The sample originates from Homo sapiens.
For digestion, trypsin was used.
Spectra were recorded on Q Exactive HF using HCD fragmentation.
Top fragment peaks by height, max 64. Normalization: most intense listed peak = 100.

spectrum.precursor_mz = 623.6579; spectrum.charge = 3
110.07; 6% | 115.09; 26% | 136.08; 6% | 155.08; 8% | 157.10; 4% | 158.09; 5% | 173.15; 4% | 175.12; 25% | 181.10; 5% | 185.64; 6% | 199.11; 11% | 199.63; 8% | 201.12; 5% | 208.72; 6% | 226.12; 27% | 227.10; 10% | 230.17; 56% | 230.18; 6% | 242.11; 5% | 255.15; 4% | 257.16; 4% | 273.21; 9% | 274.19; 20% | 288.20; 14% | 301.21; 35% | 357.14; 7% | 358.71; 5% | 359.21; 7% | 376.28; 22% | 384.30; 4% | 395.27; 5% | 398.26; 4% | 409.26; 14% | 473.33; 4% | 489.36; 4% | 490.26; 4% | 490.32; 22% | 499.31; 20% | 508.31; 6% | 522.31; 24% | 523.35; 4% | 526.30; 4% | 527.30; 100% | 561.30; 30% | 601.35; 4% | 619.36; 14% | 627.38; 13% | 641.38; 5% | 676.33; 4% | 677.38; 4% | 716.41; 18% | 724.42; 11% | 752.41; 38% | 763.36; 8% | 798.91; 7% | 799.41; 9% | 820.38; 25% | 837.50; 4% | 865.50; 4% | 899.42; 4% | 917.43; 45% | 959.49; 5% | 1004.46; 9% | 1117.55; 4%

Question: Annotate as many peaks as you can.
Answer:
175.12 → y1 +R
274.19 → y2 +V
490.26 → y4 +SE
561.30 → y5 +A
676.33 → y6 +D
763.36 → y7 +S
820.38 → y8 +G
917.43 → y9 +P
1004.46 → y10 +S
1117.55 → y11 +L
301.21 → b1 +(tmt)-A
398.26 → b2 +P
527.30 → b3 +E
752.41 → b5 +PQ
865.50 → b6 +L
158.09 → y1-NH3
257.16 → y2-NH3
899.42 → y9-H2O
273.21 → a1
499.31 → a3
724.42 → a5
837.50 → a6
155.08 → int(PG)
199.11 → int(PE-CO)
201.12 → int(LS)
226.12 → int(PQ)
227.10 → int(PE)
242.11 → int(SPG)
357.14 → int(PGSD)
230.17 → tag ion

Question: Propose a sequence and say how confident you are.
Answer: (tmt)-APEPQLSPGSDASEVR, 99%